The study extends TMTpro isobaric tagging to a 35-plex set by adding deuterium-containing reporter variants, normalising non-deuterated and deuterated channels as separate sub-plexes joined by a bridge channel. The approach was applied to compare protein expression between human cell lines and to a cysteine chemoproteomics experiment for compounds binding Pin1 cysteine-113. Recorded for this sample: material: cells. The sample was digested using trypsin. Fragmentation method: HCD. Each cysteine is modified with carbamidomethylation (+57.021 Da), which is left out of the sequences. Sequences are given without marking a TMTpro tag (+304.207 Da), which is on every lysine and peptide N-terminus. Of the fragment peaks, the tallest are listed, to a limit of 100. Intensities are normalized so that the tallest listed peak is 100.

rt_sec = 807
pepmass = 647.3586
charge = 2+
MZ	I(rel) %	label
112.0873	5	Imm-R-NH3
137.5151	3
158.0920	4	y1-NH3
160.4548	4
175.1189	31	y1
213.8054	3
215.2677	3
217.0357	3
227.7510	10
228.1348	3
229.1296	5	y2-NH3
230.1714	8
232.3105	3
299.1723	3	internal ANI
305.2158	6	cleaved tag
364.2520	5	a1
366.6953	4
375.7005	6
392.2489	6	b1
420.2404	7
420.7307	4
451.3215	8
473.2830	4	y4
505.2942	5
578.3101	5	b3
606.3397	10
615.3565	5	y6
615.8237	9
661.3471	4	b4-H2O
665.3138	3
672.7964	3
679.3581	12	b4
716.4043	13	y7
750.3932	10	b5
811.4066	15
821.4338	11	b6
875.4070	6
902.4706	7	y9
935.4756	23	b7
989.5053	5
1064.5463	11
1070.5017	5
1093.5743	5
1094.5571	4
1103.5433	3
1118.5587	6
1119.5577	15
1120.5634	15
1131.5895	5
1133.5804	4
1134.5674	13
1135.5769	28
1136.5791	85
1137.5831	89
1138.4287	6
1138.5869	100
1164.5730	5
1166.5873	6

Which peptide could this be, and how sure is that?
SGETAANIAR, 0.99

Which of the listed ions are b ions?
b1, b3, b4, b5, b6 and b7.

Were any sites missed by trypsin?
Missed cleavages: none.